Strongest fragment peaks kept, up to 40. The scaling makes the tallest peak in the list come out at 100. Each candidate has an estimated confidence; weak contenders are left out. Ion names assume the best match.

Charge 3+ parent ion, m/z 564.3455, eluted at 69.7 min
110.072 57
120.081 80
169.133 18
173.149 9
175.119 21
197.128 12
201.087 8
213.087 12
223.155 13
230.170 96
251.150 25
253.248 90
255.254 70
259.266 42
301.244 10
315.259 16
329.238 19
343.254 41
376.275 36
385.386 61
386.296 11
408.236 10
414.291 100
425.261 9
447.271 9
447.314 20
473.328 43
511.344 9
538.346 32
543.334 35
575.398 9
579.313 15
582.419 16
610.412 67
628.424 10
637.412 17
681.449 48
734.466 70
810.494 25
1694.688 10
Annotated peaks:
y1 +R	175.119
y3 +HL	425.261
y4 +L	538.346
y5 +V	637.412
y6 +P	734.466
b1 +(tmt)-L	343.254
b2 +A	414.291
b3 +P	511.344
b4 +V	610.412
b5 +A	681.449
b6 +E	810.494
y3-NH3	408.236
a1	315.259
a2	386.296
a4	582.419
int PV-CO	169.133
int PV	197.128
int AE	201.087
int LH-CO	223.155
int LH	251.150
int PVLH	447.271
imm(H)	110.072
imm(F)	120.081
intact tag	230.170
What it could be:
- (tmt)-LAPVAEFPVLHLR (confidence 99%)
Molecular formula: C78[13C]4H132N19[15N]O18; Monoisotopic mass: 1690.0133 Da; Error: +0.8 ppm; Explained intensity: 62%; Backbone bonds with an ion: 11 of 12; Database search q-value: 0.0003; Organism: Pisum sativum; Residues whose order the peaks leave open: H11-L12

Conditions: The biological source of the sample is Lathyrus oleraceus subsp. oleraceus. Experimental condition: material: seed protein isolate. Peptides were produced with trypsin as the protease. Mass spectrometer used: Q Exactive.